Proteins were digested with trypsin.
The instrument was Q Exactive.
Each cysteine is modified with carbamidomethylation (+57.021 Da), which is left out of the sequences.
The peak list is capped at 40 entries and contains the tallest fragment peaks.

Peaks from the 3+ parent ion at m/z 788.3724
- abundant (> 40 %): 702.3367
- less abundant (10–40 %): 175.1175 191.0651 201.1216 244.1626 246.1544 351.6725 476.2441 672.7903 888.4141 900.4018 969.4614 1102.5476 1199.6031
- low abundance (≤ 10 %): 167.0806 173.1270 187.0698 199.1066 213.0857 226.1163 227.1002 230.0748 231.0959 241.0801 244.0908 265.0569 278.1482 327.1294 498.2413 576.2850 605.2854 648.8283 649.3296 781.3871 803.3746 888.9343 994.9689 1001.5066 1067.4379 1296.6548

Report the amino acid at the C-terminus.
R (arginine).

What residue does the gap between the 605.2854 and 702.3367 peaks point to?
A gap of 97.0513 fits proline (P), residue mass 97.0528.

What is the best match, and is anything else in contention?
PS[+79.9663]PPHPVSMGPPTLWPETEAR (prob. 0.98)

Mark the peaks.
mz,ion
167.0806,b2-H3PO4
175.1175,y1
199.1066,int(PT)
213.0857,int(ET-H2O)
227.1002,int(PE)
231.0959,int(ET)
246.1544,y2
265.0569,b2
351.6725,y6^2+
476.2441,y4
498.2413,b5-H3PO4
605.2854,y5
648.8283,y11^2+
649.3296,y11^2+ isotope
672.7903,b13-H2O^2+
702.3367,y6
781.3871,b8-H3PO4
888.4141,y7
969.4614,b10-H3PO4
1001.5066,y8
1067.4379,b10
1102.5476,y9
1199.6031,y10
1296.6548,y11

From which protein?
Microtubule-associated protein 1A (MAP1A, H9Z8Z8, Macaca mulatta), residues 2084 to 2104.

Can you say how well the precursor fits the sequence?
Since the calculated m/z is 788.3678, the error works out to +5.8 ppm.